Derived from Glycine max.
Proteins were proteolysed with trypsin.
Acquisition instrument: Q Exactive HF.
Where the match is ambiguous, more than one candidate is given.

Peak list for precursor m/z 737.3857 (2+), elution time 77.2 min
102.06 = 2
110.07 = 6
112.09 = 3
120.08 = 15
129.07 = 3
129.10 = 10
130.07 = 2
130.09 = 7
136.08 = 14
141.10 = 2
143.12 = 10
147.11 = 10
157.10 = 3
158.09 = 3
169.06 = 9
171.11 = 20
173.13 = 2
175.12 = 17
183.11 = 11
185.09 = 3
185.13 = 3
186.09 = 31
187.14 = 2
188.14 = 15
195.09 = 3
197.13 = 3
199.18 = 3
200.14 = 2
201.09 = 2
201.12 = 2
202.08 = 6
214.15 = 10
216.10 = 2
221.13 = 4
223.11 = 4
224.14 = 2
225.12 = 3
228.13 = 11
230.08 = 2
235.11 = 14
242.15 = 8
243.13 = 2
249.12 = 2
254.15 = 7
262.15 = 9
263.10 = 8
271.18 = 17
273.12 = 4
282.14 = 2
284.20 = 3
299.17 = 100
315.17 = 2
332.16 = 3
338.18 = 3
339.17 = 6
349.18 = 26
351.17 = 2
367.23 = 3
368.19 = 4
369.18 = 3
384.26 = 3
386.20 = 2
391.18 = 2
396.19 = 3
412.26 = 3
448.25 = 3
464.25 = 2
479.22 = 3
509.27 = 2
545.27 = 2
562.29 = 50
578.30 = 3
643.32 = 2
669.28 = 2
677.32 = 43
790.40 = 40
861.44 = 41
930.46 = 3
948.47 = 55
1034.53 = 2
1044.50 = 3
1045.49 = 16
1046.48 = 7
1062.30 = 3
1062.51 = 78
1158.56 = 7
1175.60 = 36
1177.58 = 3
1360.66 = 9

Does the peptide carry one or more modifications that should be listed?
Negative.

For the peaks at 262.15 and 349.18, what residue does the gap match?
The spacing comes out at 87.03. That corresponds to serine (S), residue mass 87.03.

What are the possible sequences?
IGQLNSAIDNVSSR
Conf.: confident, 99%
Alternatives: none

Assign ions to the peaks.
112.09 immonium R-NH3, 143.12 a2, 158.09 y1-NH3, 171.11 b2, 175.12 y1, 185.13 int. AI, 186.09 int. GQ, 200.14 int. LN-CO, 202.08 int. NS, 214.15 int. QL-CO, 228.13 int. LN, 230.08 int. DN, 242.15 int. QL, 262.15 y2, 271.18 a3, 273.12 int. NSA, 282.14 b3-NH3, 299.17 b3, 332.16 y3-NH3, 349.18 y3, 384.26 a4, 386.20 int. LNSA, 412.26 b4, 448.25 y4, 509.27 b5-NH3, 545.27 y5-NH3, 562.29 y5, 643.32 y12-H2O^2, 677.32 y6, 790.40 y7, 861.44 y8, 930.46 y9-H2O, 948.47 y9, 1044.50 y10-H2O, 1045.49 y10-NH3, 1062.51 y10, 1158.56 y11-NH3, 1175.60 y11